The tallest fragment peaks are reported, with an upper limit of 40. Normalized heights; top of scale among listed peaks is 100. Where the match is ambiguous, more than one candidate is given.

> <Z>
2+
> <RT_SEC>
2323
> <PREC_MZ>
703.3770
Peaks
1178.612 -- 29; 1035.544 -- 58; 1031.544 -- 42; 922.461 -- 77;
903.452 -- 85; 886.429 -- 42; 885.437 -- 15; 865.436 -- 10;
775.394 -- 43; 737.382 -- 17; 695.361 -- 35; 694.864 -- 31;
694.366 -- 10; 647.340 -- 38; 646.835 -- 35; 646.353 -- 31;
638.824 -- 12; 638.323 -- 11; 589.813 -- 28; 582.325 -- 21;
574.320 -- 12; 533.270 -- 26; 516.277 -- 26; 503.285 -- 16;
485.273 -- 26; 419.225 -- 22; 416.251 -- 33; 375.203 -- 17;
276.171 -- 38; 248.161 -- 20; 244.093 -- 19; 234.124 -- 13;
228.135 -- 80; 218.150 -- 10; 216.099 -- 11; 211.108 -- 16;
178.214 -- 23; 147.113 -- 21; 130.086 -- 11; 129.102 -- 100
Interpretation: INFKQELNGNTK (99%)
PTMs: none | Elemental formula: C61H100N18O20 | Matched intensity: 72% | Backbone bonds with an ion: 10 of 11 | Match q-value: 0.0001 | Measured neutral mass: 1404.739 Da | Order taken from the database: G9-N10
Annotation: 129.102 [y1-H2O] | 130.086 [y1-NH3] | 147.113 [y1] | 211.108 [b2-NH3] | 216.099 [int(NT)] | 228.135 [b2] | 248.161 [y2] | 276.171 [int(FK)] | 375.203 [b3] | 419.225 [y4] | 516.277 [y9++] | 533.270 [y5] | 589.813 [y10++] | 638.323 [y11-NH3++] | 638.824 [y11-NH3++ isotope] | 646.353 [y6] | 646.835 [y11++] | 647.340 [y11++ isotope] | 694.366 [parent-H2O++] | 694.864 [parent-NH3++] | 695.361 [parent-NH3++ isotope] | 775.394 [y7] | 885.437 [y8-H2O] | 886.429 [y8-NH3] | 903.452 [y8] | 1031.544 [y9] | 1178.612 [y10]

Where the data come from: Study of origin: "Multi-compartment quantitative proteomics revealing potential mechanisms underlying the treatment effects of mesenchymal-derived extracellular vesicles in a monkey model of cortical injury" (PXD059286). Taxon: Macaca mulatta. The sample: material: depleted plasma; health: cortical injury of primary motor cortex; time: 14 days after injury (before second infusion). The digesting enzyme was trypsin. Instrument: Orbitrap Fusion Lumos; fragmentation: HCD.